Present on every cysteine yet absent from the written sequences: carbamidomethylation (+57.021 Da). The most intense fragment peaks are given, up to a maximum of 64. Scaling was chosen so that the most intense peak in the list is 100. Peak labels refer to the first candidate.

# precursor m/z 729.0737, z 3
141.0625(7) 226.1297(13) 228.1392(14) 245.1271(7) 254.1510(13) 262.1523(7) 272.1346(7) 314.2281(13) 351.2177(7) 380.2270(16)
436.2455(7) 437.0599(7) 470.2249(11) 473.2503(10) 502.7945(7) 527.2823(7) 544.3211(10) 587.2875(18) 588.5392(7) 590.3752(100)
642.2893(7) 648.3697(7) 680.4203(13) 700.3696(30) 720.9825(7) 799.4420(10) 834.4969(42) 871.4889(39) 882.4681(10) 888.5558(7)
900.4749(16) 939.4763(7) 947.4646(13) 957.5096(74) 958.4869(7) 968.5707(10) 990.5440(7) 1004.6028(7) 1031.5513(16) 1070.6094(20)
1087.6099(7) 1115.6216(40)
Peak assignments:
957.5096  y8
1115.6216  b11
871.4889  b9
700.3696  y5
1070.6094  y9
587.2875  y4
900.4749  y7
680.4203  int. PKPLPF
254.1510  a3
968.5707  b10
473.2503  y3
882.4681  y7-H2O
799.4420  y6
527.2823  y9-NH3^2
939.4763  y8-H2O
Proposed peptide: (-17.03)-QGIPGPKPLPFLGTVLNYYK (confidence 90%)
Modified residues: cyclisation to pyroglutamate on the N-terminus
Molecular formula: C107H161N23O26
Precursor error: +0.4 ppm
Explained intensity: 47%
Order taken from the database: Q1-L9, Y18-K20

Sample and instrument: Sample organism: Mus musculus. Protease used: trypsin. The spectra were recorded on TripleTOF 5600.